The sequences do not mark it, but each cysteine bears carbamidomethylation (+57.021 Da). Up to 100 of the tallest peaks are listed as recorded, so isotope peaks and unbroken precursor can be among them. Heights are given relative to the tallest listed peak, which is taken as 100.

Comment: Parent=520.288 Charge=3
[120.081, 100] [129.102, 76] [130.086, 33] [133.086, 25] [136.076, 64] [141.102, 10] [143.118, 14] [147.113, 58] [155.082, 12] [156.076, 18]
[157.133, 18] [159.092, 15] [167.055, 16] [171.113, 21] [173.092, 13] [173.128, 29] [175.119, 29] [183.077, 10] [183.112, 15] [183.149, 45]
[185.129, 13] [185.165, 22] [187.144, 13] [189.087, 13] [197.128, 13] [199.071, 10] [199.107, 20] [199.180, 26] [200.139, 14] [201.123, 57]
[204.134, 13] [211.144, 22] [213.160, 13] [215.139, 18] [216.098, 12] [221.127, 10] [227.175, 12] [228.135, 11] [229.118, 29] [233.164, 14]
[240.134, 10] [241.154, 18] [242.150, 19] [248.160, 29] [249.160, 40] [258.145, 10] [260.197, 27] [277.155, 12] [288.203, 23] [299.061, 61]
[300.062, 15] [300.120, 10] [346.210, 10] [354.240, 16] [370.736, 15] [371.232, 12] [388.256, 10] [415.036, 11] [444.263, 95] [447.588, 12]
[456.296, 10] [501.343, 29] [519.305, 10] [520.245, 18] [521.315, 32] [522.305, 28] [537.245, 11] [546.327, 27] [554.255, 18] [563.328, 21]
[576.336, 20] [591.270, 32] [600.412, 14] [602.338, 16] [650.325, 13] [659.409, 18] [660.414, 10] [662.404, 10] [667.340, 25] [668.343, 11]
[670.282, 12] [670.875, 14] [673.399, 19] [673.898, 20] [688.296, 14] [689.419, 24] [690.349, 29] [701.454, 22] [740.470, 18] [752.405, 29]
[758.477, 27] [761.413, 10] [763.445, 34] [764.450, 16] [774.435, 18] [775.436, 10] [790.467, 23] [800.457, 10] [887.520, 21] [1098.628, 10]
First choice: NPM(ox)VETLGTVLQLK [high]
Mods: oxidation on M3 | Formula: C68H119N17O22S | Monoisotopic mass: 1557.8436 Da | Intensity explained: 17% | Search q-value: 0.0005 | From protein: Tyrosine-protein phosphatase non-receptor type 11 (PTPN11, Q06124) | Measured neutral mass: 1557.842 Da | Stretches of unproven order: N1-T6
Annotated peaks:
mz,ion
147.113,y1
260.197,y2
388.256,y3
501.343,y4
600.412,y5
701.454,y6
758.477,y7
688.296,b6
129.102,y1-H2O
130.086,y1-NH3
371.232,y3-NH3
740.470,y7-H2O
370.736,y7-H2O 2+
670.282,b6-H2O

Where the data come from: Sample organism: Homo sapiens. The sample: strain: SUM159; material: cancer cells; resistance: MZ1-resistant; extract: total proteome. The protein sample was treated with trypsin for digestion. Fragmentation technique: HCD.